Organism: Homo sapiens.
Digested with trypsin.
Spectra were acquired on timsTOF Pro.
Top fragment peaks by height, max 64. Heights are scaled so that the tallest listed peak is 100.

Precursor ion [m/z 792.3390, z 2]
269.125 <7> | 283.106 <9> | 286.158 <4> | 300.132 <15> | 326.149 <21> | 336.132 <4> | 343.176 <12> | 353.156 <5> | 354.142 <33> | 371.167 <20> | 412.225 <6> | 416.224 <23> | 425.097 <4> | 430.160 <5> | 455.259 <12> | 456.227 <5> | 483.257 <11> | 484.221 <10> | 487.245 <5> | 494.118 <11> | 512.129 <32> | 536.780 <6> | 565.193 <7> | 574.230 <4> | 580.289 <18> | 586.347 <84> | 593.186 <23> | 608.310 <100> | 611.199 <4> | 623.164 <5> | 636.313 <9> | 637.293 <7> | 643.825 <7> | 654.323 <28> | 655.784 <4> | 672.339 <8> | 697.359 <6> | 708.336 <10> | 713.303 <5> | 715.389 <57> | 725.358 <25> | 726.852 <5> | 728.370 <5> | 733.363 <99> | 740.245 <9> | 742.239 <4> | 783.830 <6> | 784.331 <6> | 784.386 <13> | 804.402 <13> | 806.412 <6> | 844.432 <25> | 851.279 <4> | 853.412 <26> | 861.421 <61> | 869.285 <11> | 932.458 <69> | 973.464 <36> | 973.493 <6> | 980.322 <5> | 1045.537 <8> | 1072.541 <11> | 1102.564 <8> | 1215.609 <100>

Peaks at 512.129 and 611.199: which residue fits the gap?
The separation is 99.070, consistent with valine (V) at residue mass 99.068.

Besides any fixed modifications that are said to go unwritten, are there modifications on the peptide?
Reportable modification: yes; trioxidation on C4.

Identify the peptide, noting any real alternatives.
1. SADC(+47.98)SVEEEPWKR 90%

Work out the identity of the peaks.
b4 425.10, y7++ 487.25, b5-H2O 494.12, b5 512.13, y8++ 536.78, y9++ 580.29, y4 586.35, b6-H2O 593.19, b6 611.20, y10++ 655.78, y11++ 713.30, y5 715.39, b7 740.25, p-NH3++ 783.83, p-NH3++ iso1 784.33, y6 844.43, b8-H2O 851.28, b8 869.29, y7 973.46, b9-H2O 980.32, y8 1072.54

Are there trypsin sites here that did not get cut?
After K12; 1 in total.

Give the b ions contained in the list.
b4, b5, b6, b7 and b8.

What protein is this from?
Excitatory amino acid transporter 2 (SLC1A2, P43004), residues 560 to 572.

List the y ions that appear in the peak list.
y4, y5, y6, y7, y8, y9, y10 and y11.